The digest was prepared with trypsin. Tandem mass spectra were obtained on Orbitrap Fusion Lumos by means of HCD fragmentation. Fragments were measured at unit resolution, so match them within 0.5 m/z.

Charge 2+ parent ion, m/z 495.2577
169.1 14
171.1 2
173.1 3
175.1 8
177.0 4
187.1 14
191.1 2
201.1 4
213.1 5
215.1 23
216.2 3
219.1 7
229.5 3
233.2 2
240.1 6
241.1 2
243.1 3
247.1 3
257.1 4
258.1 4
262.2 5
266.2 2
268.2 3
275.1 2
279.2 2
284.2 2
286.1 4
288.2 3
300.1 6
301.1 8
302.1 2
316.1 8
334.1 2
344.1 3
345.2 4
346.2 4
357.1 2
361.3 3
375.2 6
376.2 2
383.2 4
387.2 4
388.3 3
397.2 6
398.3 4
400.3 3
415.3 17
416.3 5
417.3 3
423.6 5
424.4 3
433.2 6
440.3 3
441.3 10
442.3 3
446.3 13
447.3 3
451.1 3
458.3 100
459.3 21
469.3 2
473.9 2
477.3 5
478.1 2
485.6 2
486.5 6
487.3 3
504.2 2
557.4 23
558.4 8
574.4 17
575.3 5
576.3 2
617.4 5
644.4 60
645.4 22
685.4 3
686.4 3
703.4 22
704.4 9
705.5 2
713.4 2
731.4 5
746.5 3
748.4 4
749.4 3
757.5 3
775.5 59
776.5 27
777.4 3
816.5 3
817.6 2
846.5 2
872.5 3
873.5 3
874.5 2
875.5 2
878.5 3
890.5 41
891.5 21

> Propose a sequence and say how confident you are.
VDMSVPSVR - 99%

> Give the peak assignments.
y1 175.1 | a2 187.1 | b2 215.1 | y3 361.3 | b4-H2O 415.3 | b4-H2O isotope 416.3 | b4 433.2 | y4-H2O 440.3 | y4-NH3 441.3 | y4-NH3 isotope 442.3 | y4 458.3 | y4 isotope 459.3 | y5 557.4 | y5 isotope 558.4 | y6 644.4 | y6 isotope 645.4 | y7 775.5 | y7 isotope 776.5 | y8-NH3 873.5 | y8-NH3 isotope 874.5 | y8 890.5 | y8 isotope 891.5

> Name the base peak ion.
The annotation at m/z 458.3 is y4, which stands for the last 4 residues (PSVR), charge 1+.

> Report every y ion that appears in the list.
y1, y3, y4, y5, y6, y7 and y8.